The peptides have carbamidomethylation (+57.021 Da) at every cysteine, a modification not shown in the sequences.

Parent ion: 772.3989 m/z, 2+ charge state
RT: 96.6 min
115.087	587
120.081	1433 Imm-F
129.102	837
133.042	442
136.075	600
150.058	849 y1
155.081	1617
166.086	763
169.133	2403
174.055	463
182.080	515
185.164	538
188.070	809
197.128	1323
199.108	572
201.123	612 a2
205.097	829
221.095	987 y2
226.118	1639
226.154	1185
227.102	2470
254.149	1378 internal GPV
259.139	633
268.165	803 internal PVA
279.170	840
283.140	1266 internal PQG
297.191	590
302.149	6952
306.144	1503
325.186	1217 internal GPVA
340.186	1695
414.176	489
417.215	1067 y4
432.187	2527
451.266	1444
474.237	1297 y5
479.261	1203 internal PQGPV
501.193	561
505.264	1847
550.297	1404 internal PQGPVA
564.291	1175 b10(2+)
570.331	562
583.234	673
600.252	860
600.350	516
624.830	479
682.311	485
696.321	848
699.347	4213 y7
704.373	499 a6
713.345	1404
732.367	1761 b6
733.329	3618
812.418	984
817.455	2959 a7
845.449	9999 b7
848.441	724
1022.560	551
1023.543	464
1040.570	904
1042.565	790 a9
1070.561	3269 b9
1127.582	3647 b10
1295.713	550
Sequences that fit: {"DLAREFLPQGPVAM": "90%"}
Mods: none; Chemical formula: C69H110N18O20S; Calculated mass: 1542.7864 Da; Share of listed intensity explained: 45%; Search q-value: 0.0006; From protein: Methylglutaconyl-CoA hydratase, mitochondrial (AUH, Q13825); Measured neutral mass: 1542.783 Da

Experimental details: The sample derives from Homo sapiens. Recorded for this sample: material: prefrontal cortex, sarkosyl-insoluble filament extract; clinical group: FTLD-TDP type C; extract: sarkosyl-insoluble, chymotrypsin digest; fraction: 4. The protease used was chymotrypsin. MS instrument: Q Exactive Plus | fragmentation: HCD.